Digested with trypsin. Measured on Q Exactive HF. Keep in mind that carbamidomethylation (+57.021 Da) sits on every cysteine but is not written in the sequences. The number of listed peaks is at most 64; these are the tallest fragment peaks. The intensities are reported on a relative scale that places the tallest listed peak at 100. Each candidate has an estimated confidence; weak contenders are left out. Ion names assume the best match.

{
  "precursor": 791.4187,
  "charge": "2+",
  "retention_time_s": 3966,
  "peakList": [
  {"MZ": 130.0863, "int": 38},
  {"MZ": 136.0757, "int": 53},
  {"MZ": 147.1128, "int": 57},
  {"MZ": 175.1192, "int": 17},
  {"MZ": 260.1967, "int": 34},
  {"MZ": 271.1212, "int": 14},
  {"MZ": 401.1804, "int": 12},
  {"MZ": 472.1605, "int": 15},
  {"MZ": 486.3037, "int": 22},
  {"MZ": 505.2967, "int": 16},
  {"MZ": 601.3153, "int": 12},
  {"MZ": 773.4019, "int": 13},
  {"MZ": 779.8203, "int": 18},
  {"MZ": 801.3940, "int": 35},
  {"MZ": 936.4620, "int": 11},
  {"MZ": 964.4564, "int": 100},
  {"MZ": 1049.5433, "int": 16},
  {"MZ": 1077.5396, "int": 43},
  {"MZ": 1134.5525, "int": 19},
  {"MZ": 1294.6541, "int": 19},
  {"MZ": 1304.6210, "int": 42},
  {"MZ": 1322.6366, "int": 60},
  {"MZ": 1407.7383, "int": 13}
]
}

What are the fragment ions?
b8 at 964.4564; b12 at 1322.6366; y1 at 147.1128; Imm-Y at 136.0757; b9 at 1077.5396; b12-H2O at 1304.6210; y1-NH3 at 130.0863; b7 at 801.3940; y2 at 260.1967; b10 at 1134.5525; a12 at 1294.6541; a9 at 1049.5433; y5 at 505.2967; b2-NH3 at 271.1212; a7 at 773.4019; b5 at 601.3153; a8 at 936.4620

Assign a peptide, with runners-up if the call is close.
MREIAEAYLGSTIK 99%